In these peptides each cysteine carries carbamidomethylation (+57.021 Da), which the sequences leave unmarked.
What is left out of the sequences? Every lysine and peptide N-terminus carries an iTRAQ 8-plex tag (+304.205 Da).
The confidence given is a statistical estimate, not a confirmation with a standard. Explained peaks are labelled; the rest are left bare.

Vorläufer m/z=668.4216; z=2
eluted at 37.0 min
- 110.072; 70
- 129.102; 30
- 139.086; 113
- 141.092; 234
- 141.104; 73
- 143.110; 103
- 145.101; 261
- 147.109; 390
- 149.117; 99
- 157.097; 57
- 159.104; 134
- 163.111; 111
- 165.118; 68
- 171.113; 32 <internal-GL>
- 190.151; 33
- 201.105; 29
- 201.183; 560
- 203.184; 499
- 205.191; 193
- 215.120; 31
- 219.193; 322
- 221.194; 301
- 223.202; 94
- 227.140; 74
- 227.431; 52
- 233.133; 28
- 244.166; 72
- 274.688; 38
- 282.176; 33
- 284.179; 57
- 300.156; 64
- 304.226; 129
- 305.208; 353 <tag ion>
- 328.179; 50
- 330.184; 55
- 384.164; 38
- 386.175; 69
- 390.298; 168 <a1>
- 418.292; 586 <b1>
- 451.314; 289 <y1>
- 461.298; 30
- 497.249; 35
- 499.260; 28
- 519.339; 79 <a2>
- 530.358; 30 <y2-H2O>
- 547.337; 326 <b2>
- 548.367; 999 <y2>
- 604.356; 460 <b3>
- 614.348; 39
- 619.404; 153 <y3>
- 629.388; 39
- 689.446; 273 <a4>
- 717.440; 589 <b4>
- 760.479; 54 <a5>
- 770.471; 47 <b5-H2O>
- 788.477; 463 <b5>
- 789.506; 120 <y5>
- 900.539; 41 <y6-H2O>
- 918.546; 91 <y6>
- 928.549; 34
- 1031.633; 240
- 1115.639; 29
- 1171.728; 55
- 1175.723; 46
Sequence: IEGLAPK (near certain, 99%)
PTMs: only the fixed ones; Chemical formula: C47[13C]14H106N14[15N]2O16; Calculated mass: 1334.8383 Da; Matched intensity: 50%; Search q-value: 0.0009; Taxon: Capra hircus

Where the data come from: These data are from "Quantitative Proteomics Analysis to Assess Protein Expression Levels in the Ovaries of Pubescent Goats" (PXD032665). Sample source (organism): Capra hircus. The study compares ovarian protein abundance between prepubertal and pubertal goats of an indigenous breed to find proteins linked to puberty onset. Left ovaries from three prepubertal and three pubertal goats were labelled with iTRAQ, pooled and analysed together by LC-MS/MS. Sample details: strain: Anhui white goat; material: ovary; itraq mix: prepubertal and pubertal ovaries. The proteins underwent trypsin digestion. MS used: Q Exactive HF.